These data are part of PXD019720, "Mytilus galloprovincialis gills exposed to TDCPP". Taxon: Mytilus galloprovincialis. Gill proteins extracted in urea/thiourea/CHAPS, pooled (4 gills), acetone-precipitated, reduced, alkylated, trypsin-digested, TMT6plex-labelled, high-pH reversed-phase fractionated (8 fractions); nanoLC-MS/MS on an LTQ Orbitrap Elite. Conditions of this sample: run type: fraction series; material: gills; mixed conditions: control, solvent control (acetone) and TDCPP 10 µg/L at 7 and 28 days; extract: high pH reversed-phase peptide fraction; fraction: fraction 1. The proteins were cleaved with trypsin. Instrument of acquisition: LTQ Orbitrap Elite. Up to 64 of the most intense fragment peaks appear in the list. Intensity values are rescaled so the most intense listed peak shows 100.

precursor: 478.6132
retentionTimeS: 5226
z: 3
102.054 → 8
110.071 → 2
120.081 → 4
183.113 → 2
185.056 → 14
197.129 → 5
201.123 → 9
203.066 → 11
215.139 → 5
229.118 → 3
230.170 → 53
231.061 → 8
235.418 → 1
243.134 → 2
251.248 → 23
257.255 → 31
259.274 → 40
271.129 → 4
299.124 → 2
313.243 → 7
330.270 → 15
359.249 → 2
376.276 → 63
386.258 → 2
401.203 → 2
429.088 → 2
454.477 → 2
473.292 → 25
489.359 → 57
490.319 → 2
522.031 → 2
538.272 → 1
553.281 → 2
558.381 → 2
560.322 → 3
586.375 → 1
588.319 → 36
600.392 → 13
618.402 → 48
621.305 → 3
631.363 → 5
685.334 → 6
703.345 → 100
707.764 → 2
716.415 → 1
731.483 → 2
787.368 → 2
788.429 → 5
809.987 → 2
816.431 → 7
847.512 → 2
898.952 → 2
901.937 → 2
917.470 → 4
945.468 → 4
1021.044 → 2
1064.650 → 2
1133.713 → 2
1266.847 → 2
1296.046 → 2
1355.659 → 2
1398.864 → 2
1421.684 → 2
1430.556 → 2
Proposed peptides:
1. DDK(+229.16)DLEIK(+229.16) (99%)
PTMs: a TMT 6/10/11-plex tag on K3 and a TMT 6/10/11-plex tag on K8
Chemical formula: C57[13C]8H110N12[15N]2O21
Theoretical neutral mass: 1432.8179 Da
Bonds covered: 6 of 7
Neutral mass: 1432.818 Da
Order not fixed by the main ion series: none
Peak identities: y1 at 376.276; y2 at 489.359; y3 at 618.402; y4 at 731.483; b2 at 231.061; b3 at 588.319; b4 at 703.345; b5 at 816.431; b6 at 945.468; y1-NH3 at 359.249; y3-H2O at 600.392; b4-H2O at 685.334; a2 at 203.066; a3 at 560.322; a5 at 788.429; int DL-CO at 201.123; int LE-CO at 215.139; int DL at 229.118; int LE at 243.134; int DK(+229.16) at 473.292; int K(+229.16)DL at 586.375; Imm-E at 102.054; tag ion at 230.170